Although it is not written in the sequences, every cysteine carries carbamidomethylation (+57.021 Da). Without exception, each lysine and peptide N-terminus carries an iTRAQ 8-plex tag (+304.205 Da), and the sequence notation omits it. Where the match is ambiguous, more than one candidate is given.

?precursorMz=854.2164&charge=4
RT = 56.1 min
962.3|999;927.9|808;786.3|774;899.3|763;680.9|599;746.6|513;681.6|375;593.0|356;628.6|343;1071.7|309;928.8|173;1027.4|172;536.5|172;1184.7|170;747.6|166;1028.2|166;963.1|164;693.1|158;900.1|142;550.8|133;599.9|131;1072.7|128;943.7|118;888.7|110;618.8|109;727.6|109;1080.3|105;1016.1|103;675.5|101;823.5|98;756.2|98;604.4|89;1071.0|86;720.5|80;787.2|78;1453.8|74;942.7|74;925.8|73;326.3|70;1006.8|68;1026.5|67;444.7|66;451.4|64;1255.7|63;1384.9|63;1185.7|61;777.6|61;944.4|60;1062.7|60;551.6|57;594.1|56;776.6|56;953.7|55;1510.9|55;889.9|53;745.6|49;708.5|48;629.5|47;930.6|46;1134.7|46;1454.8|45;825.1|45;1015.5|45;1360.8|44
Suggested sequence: no reliable match
Precursor neutral mass: 3412.836 Da

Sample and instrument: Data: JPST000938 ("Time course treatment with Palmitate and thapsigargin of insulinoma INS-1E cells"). Origin (species): Rattus rattus. The enzyme used for digestion was trypsin. Instrument: LTQ Orbitrap Velos (fragmentation by CID). Low-resolution MS/MS; allow 0.5 m/z on fragment masses.